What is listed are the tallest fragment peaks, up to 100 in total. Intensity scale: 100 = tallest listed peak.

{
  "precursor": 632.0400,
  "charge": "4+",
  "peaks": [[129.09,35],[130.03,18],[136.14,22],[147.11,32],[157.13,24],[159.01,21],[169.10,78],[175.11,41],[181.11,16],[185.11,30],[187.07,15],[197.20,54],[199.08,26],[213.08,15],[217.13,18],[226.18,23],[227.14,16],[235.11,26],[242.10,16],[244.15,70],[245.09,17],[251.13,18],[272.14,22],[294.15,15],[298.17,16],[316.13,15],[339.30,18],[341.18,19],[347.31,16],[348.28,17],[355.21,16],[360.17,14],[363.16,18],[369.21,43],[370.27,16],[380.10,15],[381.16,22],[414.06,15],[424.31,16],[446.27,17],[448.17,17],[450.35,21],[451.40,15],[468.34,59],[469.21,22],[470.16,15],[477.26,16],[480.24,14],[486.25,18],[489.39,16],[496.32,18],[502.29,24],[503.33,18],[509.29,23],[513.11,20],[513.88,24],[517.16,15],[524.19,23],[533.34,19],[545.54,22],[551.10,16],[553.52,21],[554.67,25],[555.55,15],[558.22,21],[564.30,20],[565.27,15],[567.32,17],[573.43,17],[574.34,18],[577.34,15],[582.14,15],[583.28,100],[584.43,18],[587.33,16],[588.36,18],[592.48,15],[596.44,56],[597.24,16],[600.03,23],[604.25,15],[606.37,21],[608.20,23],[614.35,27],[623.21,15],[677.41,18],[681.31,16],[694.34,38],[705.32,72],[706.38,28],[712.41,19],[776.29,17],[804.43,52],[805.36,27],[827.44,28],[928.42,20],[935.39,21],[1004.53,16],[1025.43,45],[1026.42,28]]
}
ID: VPHLEEVMS(ph)PVTTPTDEDVGHR
Confidence: 80%
Also possible: VPHLEEVMSPVTT(ph)PTDEDVGHR (prob. 15%)
The doubt is over which residue is modified.
Organism: Mus musculus
Assigned peaks for the first candidate:
| m/z | ion |
|---|---|
| 169.10 | a2 |
| 175.11 | y1 |
| 185.11 | y3(2+) |
| 197.20 | b2 |
| 294.15 | y2-18 |
| 369.21 | y3 |
| 370.27 | y3+i |
| 468.34 | y4 |
| 469.21 | y4+i |
| 583.28 | y5 |
| 584.43 | y5+i |
| 614.35 | y11(2+) |
| 705.32 | b6 |
| 706.38 | b6+i |
| 712.41 | y6 or y13(2+) |
| 804.43 | b7 |
| 805.36 | b7+i |
| 827.44 | y7 |
| 928.42 | y8 |
| 935.39 | b8 |
| 1004.53 | b9-98 |
| 1025.43 | y9 |
| 1026.42 | y9+i |

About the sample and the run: The biological material was derived from Mus musculus. MS used: Orbitrap Fusion Lumos. MS2 resolution: low (0.5 m/z tolerance).